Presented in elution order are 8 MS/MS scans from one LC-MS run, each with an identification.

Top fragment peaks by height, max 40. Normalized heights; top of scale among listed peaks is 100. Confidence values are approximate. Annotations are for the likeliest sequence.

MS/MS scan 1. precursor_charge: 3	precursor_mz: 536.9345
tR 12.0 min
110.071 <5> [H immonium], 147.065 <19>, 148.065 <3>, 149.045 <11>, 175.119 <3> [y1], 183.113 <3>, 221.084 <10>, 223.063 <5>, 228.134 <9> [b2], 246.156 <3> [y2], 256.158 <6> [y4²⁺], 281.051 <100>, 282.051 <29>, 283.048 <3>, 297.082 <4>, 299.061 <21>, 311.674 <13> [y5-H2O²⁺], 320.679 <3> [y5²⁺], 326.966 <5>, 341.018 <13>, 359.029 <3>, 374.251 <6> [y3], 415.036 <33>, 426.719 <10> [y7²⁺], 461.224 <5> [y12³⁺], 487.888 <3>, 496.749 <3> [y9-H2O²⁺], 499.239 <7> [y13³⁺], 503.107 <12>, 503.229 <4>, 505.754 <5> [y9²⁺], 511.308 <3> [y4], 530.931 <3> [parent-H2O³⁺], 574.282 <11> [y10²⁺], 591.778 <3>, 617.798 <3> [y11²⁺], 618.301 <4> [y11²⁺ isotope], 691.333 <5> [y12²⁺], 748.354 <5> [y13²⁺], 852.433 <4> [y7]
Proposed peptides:
1) LNFSHGTPDEHKAR | confident, 99%

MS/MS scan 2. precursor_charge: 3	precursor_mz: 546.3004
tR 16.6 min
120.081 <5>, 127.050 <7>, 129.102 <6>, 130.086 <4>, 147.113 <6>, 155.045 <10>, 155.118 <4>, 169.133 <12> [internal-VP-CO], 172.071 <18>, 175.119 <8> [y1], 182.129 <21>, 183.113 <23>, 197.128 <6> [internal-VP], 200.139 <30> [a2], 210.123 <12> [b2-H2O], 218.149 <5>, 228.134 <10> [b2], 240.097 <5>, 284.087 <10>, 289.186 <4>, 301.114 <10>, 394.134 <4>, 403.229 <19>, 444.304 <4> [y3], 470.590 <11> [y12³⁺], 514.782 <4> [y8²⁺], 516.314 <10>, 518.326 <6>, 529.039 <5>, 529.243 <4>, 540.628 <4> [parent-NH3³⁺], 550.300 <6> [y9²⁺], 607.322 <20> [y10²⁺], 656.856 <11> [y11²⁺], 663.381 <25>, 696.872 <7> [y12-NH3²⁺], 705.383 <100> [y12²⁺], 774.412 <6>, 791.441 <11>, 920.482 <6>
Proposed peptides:
1) QVPVNAQNQVDLRR | confident, 99%

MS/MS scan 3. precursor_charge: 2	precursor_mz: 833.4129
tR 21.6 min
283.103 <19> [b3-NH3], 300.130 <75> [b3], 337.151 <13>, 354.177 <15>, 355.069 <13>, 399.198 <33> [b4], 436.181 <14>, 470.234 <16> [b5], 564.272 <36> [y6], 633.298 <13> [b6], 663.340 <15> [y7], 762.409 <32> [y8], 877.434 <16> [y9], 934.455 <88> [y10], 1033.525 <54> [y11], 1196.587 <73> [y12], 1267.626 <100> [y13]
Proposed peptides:
1) GNQVAYVGDVVGTGSSR | confident, 99%

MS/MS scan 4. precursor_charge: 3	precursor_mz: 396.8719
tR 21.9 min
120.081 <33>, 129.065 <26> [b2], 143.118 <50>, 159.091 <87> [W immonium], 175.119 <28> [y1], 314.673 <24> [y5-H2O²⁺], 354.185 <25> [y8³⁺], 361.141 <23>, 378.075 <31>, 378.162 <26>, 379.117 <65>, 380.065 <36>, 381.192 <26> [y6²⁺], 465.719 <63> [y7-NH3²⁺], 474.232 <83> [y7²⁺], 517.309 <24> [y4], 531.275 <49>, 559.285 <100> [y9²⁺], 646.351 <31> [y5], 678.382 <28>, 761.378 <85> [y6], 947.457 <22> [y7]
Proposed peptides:
1) AGLWDEVKDR | confident, 99%

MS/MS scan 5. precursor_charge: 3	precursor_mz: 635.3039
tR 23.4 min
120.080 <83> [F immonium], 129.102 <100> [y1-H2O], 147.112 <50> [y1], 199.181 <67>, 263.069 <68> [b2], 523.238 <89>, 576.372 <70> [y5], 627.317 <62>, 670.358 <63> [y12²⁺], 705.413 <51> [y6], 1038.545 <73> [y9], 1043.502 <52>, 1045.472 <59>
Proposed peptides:
1) M(+15.99)DSSQTSLGEFESTLKK | fairly confident, 90%

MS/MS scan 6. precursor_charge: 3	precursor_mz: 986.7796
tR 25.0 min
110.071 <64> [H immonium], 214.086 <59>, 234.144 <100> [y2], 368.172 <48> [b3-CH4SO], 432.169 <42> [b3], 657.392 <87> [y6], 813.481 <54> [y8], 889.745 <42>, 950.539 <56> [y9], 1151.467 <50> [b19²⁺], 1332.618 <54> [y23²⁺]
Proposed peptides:
1) FM(+15.99)HYEAEYLNSAYDEEHGVPNLVSK | fairly confident, 90%

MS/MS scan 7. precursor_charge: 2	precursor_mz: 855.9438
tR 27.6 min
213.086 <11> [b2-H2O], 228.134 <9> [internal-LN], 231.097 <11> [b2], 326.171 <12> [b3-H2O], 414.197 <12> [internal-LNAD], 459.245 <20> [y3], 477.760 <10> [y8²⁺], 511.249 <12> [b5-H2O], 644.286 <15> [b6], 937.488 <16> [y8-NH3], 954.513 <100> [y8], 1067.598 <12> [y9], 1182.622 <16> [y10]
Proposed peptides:
1) ETLNADIPLAVDHFR | fairly confident, 90%

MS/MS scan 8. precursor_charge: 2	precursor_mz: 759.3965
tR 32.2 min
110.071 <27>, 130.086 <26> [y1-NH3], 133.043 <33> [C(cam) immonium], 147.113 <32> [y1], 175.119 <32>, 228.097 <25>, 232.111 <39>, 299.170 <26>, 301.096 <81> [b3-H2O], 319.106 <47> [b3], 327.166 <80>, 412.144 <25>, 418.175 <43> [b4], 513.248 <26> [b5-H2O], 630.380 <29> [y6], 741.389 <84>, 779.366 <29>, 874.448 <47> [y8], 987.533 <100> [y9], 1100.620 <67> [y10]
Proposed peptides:
1) GTC(+57.02)VIIEDLADALK | fairly confident, 90%

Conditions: Metaproteomic analysis of biological traces recovered from historical garments to identify proteins from humans, microbes and other organisms. Thirteen textile samples were analysed. Proteins briefly run into SDS-PAGE, excised as a single band, trypsin-digested; peptides analysed by LC-MS/MS on an Orbitrap Astral. The sample: material: biological traces on historical clothing; extract: SDS-PAGE single band, trypsin digest. Peptides were produced with trypsin as the protease. Spectra from Orbitrap Astral.